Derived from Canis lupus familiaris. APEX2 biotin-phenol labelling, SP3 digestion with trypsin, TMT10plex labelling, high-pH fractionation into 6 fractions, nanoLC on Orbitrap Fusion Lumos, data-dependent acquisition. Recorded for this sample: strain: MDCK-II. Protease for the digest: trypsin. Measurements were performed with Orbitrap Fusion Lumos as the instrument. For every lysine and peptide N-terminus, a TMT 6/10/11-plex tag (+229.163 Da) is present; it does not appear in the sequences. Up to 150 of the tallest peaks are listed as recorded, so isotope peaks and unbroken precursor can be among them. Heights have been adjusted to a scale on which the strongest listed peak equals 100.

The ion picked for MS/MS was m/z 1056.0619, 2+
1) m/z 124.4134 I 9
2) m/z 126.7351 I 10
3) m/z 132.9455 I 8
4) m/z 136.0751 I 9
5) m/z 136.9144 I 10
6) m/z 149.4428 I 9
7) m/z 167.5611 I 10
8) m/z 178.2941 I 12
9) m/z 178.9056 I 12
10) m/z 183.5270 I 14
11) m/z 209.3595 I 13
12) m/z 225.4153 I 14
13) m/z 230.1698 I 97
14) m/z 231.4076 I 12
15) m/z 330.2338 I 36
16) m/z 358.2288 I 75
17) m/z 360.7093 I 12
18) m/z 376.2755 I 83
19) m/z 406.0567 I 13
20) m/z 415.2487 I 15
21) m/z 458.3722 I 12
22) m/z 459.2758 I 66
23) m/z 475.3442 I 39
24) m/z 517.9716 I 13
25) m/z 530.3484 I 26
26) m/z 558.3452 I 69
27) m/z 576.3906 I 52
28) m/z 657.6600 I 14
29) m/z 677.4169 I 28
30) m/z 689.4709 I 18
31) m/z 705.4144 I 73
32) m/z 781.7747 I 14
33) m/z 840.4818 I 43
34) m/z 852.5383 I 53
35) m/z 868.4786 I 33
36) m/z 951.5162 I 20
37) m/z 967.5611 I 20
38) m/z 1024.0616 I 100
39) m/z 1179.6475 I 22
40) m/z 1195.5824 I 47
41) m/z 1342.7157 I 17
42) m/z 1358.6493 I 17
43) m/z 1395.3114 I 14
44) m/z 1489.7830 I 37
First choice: QTVFYM(ox)EDYLTVK
Confidence: 99%
Next best: none close
Mods: oxidation on M6
Chemical formula: C92[13C]8H153N17[15N]2O28S
Matched intensity: 82%
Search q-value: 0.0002
Protein match: type I protein arginine methyltransferase (PRMT1, A0A8C0LXV1)
Residues: 314-326
Organism: Canis lupus
Neutral mass: 2110.109 Da
Order taken from the database: M6-E7
Fragment annotation: y1 376.2755, y2 475.3442, y3 576.3906, y4 689.4709, y5 852.5383, y6 967.5611, b1 358.2288, b2 459.2758, b3 558.3452, b4 705.4144, b5 868.4786, y8-CH4SO 1179.6475, y9-CH4SO 1342.7157, y10-CH4SO 1489.7830, b6-CH4SO 951.5162, b8-CH4SO 1195.5824, b9-CH4SO 1358.6493, a1 330.2338, a3 530.3484, a4 677.4169, a5 840.4818, precursor-CH4SO^2 1024.0616, imm(Y) 136.0751, intact tag 230.1698